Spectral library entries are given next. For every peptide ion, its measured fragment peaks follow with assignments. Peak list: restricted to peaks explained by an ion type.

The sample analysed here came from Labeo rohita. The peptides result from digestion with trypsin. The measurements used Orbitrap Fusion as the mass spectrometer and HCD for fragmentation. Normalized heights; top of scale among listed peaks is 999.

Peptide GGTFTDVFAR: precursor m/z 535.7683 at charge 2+
120.080 731 immonium F
175.118 313 y1
198.086 144 b3-H2O
216.096 202 b3
393.221 218 y3
469.739 120 y8-H2O++
470.240 125 y8-H2O++ isotope
492.290 374 y4
607.315 524 y5
708.362 999 y6
855.429 365 y7
How sure: almost certain, 99%